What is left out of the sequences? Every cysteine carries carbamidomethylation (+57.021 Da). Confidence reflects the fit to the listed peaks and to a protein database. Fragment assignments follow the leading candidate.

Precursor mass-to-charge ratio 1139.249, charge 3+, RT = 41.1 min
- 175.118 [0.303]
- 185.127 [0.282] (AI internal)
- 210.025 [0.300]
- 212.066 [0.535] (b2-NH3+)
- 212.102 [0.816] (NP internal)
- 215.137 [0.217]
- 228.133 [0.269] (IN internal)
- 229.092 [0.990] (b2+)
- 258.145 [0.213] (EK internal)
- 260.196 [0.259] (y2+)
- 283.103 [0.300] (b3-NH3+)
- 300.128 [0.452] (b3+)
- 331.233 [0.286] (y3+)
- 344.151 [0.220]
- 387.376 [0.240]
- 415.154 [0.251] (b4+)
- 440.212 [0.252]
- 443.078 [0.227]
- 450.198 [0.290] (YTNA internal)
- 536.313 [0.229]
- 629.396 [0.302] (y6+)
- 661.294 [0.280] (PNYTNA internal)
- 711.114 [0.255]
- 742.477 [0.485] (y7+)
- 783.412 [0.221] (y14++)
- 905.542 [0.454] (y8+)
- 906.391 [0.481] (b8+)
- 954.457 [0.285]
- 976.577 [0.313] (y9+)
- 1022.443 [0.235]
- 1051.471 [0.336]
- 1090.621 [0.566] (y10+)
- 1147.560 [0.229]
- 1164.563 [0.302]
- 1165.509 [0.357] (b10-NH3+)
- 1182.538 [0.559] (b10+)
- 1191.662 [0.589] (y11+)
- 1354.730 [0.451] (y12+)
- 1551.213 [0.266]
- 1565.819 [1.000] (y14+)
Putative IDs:
#1 NNADAEKYYLKAIEINPNYTNAYLNLAALK: high, 99%
PTMs: none | Chemical formula: C155H239N39O48 | Share of listed intensity explained: 74% | Bond coverage: 15 of 29 | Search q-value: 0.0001 | Species: Flavobacterium johnsoniae | Measured neutral mass: 3414.725 Da

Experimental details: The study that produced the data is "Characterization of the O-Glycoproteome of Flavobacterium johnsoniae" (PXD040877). The sample was obtained from Flavobacterium johnsoniae UW101. Experimental condition: strain: UW101; material: soluble fraction; extract: SDS-PAGE gel bands, trypsin digest. Proteolysis: trypsin. Run on Orbitrap Fusion Lumos.